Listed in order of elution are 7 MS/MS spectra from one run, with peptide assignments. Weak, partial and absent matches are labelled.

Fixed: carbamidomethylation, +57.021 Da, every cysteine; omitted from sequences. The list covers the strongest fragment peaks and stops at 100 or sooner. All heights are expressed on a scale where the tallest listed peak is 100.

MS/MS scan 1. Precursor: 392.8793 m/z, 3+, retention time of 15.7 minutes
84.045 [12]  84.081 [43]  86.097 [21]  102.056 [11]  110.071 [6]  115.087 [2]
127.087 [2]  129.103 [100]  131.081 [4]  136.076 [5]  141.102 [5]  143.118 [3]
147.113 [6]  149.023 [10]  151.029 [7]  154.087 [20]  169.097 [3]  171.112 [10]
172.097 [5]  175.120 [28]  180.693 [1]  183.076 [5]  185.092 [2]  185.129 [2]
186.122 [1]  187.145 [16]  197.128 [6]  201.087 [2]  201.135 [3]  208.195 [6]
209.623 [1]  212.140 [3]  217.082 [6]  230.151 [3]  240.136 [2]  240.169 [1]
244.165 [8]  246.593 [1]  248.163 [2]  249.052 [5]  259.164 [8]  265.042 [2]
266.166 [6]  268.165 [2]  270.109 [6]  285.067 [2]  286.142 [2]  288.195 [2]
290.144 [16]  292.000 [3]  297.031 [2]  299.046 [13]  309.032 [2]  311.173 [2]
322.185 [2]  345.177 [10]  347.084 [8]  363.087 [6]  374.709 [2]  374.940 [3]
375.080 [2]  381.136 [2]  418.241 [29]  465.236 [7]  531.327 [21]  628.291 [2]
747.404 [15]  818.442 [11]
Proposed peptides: {"TKEASELKDR": "99%"}
Intensity explained: 40%
Labelled peaks: y(1)+ 175.12, y(2)+ 290.14, y(3)+ 418.24, y(3)++ 209.62, y(4)+ 531.33, y(4)++ 266.17, y(6)+ 747.40, y(7)+ 818.44, b(2)+ 230.15, y(8)-H2O++ 465.24, b(2)-H2O+ 212.14, b(6)-H2O+ 628.29, immonium E-H2O 84.05, immonium K-NH3 84.08, immonium L/I 86.10, immonium E 102.06

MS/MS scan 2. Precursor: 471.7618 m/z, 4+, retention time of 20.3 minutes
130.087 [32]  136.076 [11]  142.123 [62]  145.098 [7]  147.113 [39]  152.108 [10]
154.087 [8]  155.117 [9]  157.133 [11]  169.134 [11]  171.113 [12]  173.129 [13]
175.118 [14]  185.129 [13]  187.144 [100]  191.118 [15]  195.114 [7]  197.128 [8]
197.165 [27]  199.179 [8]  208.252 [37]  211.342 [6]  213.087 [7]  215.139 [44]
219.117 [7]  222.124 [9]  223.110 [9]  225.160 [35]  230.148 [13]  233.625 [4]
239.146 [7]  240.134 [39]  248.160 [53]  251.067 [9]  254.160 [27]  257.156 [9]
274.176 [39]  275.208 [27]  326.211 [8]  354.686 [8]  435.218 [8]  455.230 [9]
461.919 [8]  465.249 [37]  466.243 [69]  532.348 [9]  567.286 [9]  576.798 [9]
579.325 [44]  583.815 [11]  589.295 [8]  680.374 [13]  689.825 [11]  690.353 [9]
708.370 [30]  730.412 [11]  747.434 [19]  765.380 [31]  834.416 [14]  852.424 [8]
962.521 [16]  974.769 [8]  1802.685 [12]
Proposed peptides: {"ITPRPDLEGSASQKEKK": "90%"}
Intensity explained: 41%
Labelled peaks: y(1)+ 147.11, y(2)+ 275.21, y(4)+ 532.35, y(6)+ 747.43, y(9)+ 962.52, b(2)+ 215.14, b(6)+ 680.37, y(1)-NH3+ 130.09, y(6)-NH3+ 730.41, b(2)-H2O+ 197.13, b(5)-H2O++ 274.18, a(2)+ 187.14, internal PRPD 466.24, internal PRPDL 579.33, internal PRPDLE 708.37

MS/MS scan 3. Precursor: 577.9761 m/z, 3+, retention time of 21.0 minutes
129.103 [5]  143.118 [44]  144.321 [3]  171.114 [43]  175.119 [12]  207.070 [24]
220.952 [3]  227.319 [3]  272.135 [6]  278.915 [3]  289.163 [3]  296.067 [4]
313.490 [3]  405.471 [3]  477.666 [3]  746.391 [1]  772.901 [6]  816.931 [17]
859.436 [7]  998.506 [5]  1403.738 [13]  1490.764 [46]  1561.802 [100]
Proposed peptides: {"VAASSTSLRNQNTINR": "90%"}
Intensity explained: 85%
Labelled peaks: y(1)+ 175.12, y(2)+ 289.16, y(7)+ 859.44, y(12)+ 1403.74, y(13)+ 1490.76, y(14)+ 1561.80, y(15)++ 816.93, b(2)+ 171.11, y(2)-NH3+ 272.14, y(8)-NH3+ 998.51, y(14)-NH3++ 772.90, a(2)+ 143.12

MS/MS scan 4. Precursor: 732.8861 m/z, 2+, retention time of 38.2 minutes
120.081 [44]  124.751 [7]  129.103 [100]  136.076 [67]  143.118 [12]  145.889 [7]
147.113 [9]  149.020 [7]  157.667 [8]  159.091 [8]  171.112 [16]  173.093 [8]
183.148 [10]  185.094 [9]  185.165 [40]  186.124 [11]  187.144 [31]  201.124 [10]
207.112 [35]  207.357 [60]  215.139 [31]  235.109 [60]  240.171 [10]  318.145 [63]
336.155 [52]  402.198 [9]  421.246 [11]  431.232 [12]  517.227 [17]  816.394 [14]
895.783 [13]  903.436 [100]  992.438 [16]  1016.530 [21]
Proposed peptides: {"YATLISGKEDGPTI": "90%"}
Intensity explained: 53%
Labelled peaks: y(8)+ 816.39, y(9)+ 903.44, y(10)+ 1016.53, b(2)+ 235.11, b(3)+ 336.16, y(2)-H2O+ 215.14, b(3)-H2O+ 318.15, b(4)-H2O+ 431.23, a(2)+ 207.11, internal AT 173.09, internal GK 186.12, internal IS 201.12, internal SGKE 402.20, immonium Y 136.08

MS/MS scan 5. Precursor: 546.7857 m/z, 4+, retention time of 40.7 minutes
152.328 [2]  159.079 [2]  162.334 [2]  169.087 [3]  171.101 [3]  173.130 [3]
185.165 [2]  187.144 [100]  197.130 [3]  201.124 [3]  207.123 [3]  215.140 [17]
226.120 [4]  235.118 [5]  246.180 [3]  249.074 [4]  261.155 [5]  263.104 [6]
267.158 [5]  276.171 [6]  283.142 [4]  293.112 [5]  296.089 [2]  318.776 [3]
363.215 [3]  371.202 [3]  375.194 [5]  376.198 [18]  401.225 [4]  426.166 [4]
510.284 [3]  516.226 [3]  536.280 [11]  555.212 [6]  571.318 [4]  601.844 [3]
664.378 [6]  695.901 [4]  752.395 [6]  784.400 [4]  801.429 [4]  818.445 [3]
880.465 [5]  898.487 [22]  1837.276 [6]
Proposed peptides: {"TIFKDFYELEPHKFQNK": "90%"}
Intensity explained: 68%
Labelled peaks: y(2)+ 261.16, y(4)+ 536.28, y(5)+ 664.38, y(6)+ 801.43, y(6)++ 401.23, y(7)+ 898.49, b(2)+ 215.14, b(6)+ 752.40, y(3)-H2O+ 371.20, y(6)-NH3+ 784.40, b(2)-H2O+ 197.13, a(2)+ 187.14, internal PH-CO 207.12, internal PH 235.12, internal DF 263.10, internal FK 276.17, internal YE 293.11, internal PHK 363.22, internal DFY 426.17, internal PHKF 510.28

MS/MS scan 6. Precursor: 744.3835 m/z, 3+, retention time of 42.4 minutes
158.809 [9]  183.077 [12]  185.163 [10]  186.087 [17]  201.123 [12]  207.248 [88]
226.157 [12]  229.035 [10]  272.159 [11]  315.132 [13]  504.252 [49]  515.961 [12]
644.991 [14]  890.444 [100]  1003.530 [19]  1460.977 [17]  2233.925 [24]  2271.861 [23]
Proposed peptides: {"(+42.01)-SANLDKSLDEIIGSNKAGSNR": "60%", "none of these": "40%"}
Labelled peaks: y(5)+ 504.25, y(9)+ 890.44, y(10)+ 1003.53, b(3)+ 315.13, b(2)-H2O+ 183.08, internal AN 186.09, internal SL 201.12

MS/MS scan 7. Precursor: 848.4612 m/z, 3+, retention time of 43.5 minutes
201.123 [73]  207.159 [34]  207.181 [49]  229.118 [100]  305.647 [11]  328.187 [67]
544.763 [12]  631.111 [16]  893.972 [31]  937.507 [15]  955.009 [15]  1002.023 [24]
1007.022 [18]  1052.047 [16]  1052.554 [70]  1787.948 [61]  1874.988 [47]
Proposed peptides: {"DIVLTQSPASLAVSLGQRATISCR": "60%", "none of these": "40%"}
Labelled peaks: y(17)++ 893.97, y(18)++ 937.51, y(20)++ 1052.05, b(2)+ 229.12, b(3)+ 328.19, a(2)+ 201.12

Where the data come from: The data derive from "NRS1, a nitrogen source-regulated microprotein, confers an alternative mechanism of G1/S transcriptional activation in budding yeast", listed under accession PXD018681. The origin of the sample is Saccharomyces cerevisiae. enzyme=trypsin. Measured on Q Exactive HF.